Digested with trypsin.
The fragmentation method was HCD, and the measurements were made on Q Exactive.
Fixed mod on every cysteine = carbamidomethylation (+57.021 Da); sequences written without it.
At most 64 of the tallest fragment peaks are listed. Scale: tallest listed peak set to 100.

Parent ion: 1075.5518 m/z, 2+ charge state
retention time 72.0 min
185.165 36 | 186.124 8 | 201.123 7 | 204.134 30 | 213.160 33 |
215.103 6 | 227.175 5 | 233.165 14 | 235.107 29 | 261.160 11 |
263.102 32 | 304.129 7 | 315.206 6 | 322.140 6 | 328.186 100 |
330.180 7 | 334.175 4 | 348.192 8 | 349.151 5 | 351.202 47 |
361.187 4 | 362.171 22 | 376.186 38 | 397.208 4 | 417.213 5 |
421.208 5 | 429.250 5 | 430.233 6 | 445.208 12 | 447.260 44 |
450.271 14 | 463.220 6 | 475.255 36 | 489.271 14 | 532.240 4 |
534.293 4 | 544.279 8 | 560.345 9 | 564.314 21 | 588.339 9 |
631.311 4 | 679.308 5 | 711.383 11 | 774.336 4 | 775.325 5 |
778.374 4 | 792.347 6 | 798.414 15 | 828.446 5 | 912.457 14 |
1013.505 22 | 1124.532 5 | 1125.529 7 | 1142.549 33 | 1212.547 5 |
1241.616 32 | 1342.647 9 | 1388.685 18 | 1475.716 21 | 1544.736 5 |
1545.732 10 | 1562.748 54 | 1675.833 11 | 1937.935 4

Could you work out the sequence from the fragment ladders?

The precursor ion at m/z 1075.5518 carries charge 2+, so its neutral mass is 2149.089 Da.

y series, read from the C-terminus, starting from water plus a proton (19.018):
y2 204.134: +185.116 = possibly G + K (order not shown)
y3 351.202: +147.068 = F
y4 450.271: +99.069 = V
y5 564.314: +114.043 = N
y6 711.383: +147.069 = F
y7 798.414: +87.031 = S
y8 912.457: +114.043 = N
y9 1013.505: +101.048 = T
y10 1142.549: +129.044 = E
y11 1241.616: +99.067 = V
y12 1388.685: +147.069 = F
y13 1475.716: +87.031 = S
y14 1562.748: +87.032 = S
y15 1675.833: +113.085 = L/I
y17 1937.935: +262.102 = possibly D + F (order not shown)
From: last y ion; to: whole peptide (MH+); difference: 212.16 = possibly L/I + V (order not shown)

b ions, from the N-terminus, starting at a proton (1.007):
b2 213.160: +212.153 = possibly L/I + V (order not shown)
b3 328.186: +115.026 = D
b4 475.255: +147.069 = F
b5 588.339: +113.084 = L/I

Sequence with mass gaps: [212.153 Da]DFLSSFVETNSFNVF[185.116 Da]. L stands for leucine or isoleucine, which have the same mass.

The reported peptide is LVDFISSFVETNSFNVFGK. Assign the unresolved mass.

212.153: LV, 212.152 by calculation
185.116: GK, 185.116 by calculation
Peptide mass: 2149.073 Da (calculated).

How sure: 0.99
Fragment assignments: y2 at 204.13, y3 at 351.20, y4 at 450.27, y5 at 564.31, y6 at 711.38, y7 at 798.41, y8 at 912.46, y9 at 1013.51, y10 at 1142.55, y11 at 1241.62, y12 at 1388.69, y13 at 1475.72, y14 at 1562.75, y15 at 1675.83, y17 at 1937.94, b2 at 213.16, b3 at 328.19, b4 at 475.26, b5 at 588.34, y2-H2O at 186.12, y3-NH3 at 334.18, y10-H2O at 1124.53, y10-NH3 at 1125.53, y14-H2O at 1544.74, y14-NH3 at 1545.73, a2 at 185.17, a4 at 447.26, a5 at 560.35, internal IS at 201.12, internal VD at 215.10, internal FI-CO at 233.17, internal SF at 235.11, internal FI at 261.16, internal DF at 263.10, internal SSF-H2O at 304.13, internal SSF at 322.14, internal FIS-H2O at 330.18, internal FIS at 348.19, internal NSF at 349.15, internal FNV at 361.19, internal VDF at 362.17, internal DFI at 376.19, internal SSFV at 421.21, internal DFIS at 463.22